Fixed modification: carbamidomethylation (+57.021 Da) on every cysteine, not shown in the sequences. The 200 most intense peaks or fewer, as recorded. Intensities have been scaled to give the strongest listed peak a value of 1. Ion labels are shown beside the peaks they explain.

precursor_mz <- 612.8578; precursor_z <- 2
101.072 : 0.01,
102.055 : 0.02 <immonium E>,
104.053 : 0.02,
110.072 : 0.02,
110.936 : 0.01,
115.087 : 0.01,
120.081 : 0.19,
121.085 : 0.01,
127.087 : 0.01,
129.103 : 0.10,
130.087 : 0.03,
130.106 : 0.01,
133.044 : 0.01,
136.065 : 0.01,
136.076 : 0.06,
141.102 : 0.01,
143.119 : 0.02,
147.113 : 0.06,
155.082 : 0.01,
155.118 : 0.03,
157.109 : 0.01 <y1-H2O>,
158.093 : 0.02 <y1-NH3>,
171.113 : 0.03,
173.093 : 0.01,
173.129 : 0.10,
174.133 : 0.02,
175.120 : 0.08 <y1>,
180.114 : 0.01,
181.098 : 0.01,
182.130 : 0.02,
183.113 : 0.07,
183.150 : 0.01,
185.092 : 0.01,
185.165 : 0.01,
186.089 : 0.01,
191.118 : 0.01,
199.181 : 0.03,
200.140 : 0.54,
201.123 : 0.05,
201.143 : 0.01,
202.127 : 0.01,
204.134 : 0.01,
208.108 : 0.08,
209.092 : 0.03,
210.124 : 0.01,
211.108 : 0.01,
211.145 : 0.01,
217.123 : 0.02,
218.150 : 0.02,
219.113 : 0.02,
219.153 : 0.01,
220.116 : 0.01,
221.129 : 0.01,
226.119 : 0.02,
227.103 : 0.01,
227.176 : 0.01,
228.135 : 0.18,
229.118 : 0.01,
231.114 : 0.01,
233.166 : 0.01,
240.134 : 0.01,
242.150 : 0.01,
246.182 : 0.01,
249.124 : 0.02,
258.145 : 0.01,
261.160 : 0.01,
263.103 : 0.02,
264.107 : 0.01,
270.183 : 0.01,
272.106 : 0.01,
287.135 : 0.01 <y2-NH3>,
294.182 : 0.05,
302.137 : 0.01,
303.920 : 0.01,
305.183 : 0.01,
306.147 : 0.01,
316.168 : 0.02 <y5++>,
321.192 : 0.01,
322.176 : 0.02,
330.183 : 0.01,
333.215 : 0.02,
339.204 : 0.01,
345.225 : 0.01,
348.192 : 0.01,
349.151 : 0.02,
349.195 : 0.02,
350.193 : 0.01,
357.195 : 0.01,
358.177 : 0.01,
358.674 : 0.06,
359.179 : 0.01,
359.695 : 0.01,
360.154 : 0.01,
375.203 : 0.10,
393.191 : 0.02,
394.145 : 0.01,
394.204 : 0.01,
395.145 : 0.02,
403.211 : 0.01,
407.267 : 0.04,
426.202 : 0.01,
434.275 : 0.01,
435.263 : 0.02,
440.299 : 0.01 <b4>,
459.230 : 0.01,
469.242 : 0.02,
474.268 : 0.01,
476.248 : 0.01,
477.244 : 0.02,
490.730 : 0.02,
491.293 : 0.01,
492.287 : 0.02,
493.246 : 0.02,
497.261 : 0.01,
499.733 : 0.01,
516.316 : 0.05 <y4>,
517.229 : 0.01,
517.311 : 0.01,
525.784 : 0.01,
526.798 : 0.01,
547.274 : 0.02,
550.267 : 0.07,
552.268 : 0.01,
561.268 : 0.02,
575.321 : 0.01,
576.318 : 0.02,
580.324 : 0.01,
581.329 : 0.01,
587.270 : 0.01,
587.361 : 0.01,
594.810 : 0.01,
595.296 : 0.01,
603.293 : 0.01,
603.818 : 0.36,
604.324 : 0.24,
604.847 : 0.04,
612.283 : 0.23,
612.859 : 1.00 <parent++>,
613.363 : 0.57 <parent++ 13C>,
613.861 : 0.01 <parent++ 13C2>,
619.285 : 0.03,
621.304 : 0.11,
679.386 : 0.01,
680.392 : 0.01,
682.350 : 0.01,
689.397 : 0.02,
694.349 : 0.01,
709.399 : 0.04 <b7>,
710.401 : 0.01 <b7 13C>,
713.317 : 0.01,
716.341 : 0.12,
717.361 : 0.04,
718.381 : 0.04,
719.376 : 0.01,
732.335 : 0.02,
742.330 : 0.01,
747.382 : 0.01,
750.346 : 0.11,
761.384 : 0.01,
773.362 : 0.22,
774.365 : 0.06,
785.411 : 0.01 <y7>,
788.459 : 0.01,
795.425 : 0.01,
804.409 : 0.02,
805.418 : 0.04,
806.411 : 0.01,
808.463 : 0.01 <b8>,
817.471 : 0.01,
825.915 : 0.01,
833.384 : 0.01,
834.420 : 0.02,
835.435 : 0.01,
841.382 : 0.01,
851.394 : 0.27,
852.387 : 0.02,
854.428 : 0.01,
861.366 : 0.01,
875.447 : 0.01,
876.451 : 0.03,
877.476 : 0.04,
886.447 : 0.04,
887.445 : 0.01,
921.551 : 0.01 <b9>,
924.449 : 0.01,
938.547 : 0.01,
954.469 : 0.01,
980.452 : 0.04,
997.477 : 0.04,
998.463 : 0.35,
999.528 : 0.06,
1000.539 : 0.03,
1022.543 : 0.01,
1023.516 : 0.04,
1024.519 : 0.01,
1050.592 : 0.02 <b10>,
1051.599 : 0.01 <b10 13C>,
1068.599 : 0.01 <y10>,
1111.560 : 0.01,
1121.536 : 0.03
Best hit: RLGLPGDVIER 0.90
Modifications: none
Calculated monoisotopic mass: 1223.6986 Da
Precursor mass error: +2.0 ppm
Matched intensity: 24%
Taxon: Mus musculus
Residues the ladder does not order: L2-L4, P5-G6
Apparently also in the isolation window: NLFTEAGCSVK, charge 2, m/z 613.30; its peaks: y1 147.113, b2 228.135, y2 246.182, y3 333.215, b3 375.203, b4 476.248, y4 493.246, y5 550.267, y6 621.304, y7 750.346, y8 851.394, y9 998.463

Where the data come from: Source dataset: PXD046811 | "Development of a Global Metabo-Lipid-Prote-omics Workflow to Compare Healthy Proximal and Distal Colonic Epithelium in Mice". The biological material was derived from Mus musculus. Conditions of this sample: genotype: wild type; health: healthy. Proteins were digested with trypsin. The instrument was Q Exactive HF-X, and the fragmentation method was HCD.